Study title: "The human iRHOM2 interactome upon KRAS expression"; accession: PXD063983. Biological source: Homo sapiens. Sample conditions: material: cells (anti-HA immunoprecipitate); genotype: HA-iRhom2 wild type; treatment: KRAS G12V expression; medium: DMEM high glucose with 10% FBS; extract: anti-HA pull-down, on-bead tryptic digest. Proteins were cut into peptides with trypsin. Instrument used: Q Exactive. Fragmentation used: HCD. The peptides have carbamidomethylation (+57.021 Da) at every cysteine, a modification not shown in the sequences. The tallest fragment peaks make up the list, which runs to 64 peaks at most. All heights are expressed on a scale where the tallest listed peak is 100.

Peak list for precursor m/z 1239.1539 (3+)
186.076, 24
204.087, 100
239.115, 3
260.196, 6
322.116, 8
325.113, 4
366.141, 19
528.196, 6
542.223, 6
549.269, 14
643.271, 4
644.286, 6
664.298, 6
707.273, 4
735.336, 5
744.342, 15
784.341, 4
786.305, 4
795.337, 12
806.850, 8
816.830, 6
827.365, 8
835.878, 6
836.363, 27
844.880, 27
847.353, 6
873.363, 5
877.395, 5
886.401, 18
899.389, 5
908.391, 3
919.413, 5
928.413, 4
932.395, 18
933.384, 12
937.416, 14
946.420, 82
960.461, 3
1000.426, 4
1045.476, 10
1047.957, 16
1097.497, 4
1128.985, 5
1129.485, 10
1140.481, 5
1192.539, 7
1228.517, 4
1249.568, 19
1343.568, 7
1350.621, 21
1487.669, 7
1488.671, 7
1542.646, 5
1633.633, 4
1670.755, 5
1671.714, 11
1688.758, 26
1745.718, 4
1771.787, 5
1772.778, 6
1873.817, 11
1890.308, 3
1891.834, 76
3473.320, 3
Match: SN(+2026.69)HTGFLHMDCEIK
Certainty: 90%
Modified residues: an N-glycan of composition HexNAc2Hex10 on N2; Formula: C147H235N23O83S2; Monoisotopic mass: 3714.4316 Da; Protein's organism: Homo sapiens; Measured neutral mass: 3714.440 Da
Assignments:
ion	m/z
HexNAc-H2O oxonium	186.076
HexNAc oxonium	204.087
HT internal	239.115
y2+	260.196
b3-NH3+	322.116
HexHexNAc oxonium	366.141
Hex2HexNAc oxonium	528.196
y4+	549.269
b6+	644.286
y5+	664.298
y12-H2O++	735.336
y12++	744.342
y6+	795.337
Y0++	844.880
b8-NH3+	877.395
y7+	932.395
Y1++	946.420
y8+	1045.476
Y2++	1047.957
Y3++	1128.985
Y3++ iso1	1129.485
b10+	1140.481
y9+	1192.539
y10+	1249.568
y11+	1350.621
y12+	1487.669
y12+ iso1	1488.671
b13+	1542.646
Y0+	1688.758
Y1+	1891.834